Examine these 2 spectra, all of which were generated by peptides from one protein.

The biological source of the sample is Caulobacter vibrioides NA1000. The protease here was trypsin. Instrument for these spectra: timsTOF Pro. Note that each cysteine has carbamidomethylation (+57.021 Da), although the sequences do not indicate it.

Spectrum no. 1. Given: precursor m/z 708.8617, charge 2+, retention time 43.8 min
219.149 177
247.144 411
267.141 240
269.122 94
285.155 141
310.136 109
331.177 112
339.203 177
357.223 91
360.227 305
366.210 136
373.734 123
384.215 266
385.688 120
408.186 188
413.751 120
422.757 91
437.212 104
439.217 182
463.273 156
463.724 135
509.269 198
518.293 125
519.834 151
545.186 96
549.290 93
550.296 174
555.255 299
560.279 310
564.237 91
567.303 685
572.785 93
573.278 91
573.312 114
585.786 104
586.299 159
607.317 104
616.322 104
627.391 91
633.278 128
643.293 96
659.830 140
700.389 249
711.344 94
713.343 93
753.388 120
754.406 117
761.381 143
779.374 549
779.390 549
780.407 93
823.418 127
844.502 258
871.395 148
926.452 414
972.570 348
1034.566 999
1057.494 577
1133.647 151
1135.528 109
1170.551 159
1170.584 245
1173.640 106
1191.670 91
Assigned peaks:
y4	567.30
y6	779.39
y7	926.45
y7++	463.72
y8	1057.49
y9	1170.58
y9++	585.79
b2	247.14
b3	360.23
y2-NH3	267.14
y4-H2O	549.29
y6-H2O	761.38
a2	219.15
internal PDPWH	633.28
Peptide call: VFIMFPDPWHK
Confidence: high

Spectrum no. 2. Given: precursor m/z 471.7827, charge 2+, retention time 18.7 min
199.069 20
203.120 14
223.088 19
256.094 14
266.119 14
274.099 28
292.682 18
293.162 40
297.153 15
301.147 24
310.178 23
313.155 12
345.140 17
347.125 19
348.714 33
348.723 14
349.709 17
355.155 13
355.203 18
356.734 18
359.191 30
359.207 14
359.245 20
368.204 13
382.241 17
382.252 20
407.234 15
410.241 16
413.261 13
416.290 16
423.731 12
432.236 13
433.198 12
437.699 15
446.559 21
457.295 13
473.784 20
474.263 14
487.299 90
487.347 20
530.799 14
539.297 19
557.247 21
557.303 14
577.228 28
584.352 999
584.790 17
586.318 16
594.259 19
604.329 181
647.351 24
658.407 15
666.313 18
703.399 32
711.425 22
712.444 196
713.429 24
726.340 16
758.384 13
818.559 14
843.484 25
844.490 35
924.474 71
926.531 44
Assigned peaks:
y3	359.25
y5	487.30
y6	584.35
y6++	292.68
y7	712.44
y7++	356.73
y8	843.48
b3	359.21
a2	203.12
internal PGAAL	410.24
Peptide call: VMKPGAALR
Confidence: high

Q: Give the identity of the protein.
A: tRNA (guanine-N(7)-)-methyltransferase (trmB, B8GX04).

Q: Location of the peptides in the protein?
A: VFIMFPDPWHK (127-137), VMKPGAALR (157-165).

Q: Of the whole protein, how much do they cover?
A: Of the 226 residues in the protein, the peptides cover 20, or 9%.